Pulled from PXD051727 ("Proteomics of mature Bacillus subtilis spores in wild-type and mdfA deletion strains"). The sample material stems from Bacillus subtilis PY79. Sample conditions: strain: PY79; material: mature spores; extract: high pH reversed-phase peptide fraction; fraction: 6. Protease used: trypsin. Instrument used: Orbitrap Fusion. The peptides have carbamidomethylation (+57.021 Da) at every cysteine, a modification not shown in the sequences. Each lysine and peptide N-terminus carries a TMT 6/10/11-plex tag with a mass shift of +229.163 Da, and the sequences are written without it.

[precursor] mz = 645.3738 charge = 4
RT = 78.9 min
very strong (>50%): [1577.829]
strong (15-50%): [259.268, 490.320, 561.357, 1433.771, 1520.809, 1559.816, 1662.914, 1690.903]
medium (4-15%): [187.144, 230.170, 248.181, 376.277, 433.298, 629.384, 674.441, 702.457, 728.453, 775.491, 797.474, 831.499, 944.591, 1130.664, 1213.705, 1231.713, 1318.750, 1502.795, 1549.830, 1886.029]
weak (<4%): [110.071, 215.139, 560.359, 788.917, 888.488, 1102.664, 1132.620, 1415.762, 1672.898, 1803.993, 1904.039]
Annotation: int(IT-CO) 187.144, int(IT) 215.139, whole tag 230.170, y1 376.277, y2 433.298, y3 490.320, y4 561.357, y5 674.441, b2 702.457, y6 775.491, b3 831.499, b4 944.591, a5 1102.664, b5 1130.664, b6-H2O 1213.705, b6 1231.713, b7 1318.750, b8-H2O 1415.762, b8 1433.771, b9-H2O 1502.795, b9 1520.809, a10 1549.830, b10-H2O 1559.816, b10 1577.829, a11 1662.914, b11-H2O 1672.898, b11 1690.903, b12 1803.993
Proposed sequence: KDEIWTSDSGLITIAGGK (prob. 99%)
Modifications: only the fixed ones
Formula: C107[13C]12H195N24[15N]3O35
Theoretical neutral mass: 2577.4623 Da
Mass error: +1.5 ppm
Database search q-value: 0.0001
Protein: Aerobic glycerol-3-phosphate dehydrogenase (glpD, P18158)
Residues: 359-376